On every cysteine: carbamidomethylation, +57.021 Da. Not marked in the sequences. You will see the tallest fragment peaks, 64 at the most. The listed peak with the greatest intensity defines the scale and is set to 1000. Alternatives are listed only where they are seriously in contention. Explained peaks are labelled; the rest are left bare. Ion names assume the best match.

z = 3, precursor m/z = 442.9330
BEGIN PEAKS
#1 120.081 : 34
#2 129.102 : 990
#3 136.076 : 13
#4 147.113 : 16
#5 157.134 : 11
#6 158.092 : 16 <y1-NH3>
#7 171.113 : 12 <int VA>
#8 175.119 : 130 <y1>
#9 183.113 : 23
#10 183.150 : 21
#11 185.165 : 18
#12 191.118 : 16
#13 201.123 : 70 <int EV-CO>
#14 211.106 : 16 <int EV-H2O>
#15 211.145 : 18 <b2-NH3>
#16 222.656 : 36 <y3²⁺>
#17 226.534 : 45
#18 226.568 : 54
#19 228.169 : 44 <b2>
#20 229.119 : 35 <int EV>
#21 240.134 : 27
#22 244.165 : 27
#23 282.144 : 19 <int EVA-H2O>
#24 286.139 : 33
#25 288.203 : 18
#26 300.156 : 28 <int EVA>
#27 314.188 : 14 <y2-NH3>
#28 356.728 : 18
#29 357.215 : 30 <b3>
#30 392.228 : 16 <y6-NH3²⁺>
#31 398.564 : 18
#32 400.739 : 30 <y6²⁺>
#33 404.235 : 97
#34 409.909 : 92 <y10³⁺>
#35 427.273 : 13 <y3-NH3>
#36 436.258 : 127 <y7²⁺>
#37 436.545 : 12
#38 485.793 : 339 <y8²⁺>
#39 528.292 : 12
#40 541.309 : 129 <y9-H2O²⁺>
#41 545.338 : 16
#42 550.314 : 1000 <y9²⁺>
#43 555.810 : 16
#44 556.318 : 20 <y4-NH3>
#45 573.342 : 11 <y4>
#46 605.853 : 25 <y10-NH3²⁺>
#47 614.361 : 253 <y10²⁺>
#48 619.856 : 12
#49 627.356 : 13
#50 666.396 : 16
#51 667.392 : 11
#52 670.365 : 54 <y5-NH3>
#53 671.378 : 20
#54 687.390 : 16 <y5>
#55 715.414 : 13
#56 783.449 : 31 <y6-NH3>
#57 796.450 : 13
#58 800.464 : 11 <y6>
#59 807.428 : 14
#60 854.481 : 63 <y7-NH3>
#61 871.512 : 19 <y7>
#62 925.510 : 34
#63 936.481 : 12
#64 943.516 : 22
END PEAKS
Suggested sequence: VKEVALNELRR 0.99
Mods: none
Molecular formula: C57H103N19O17
Calculated mass: 1325.7779 Da
Error: -0.6 ppm
Explained intensity: 61%
Neutral mass: 1325.777 Da
Order taken from the database: L9-R10

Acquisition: The sample derives from Fervidobacterium pennivorans DSM 9078. Sample conditions: strain: DSM 9078; genome: CP003260. Proteins were proteolysed with trypsin. Instrument = Orbitrap Exploris 480.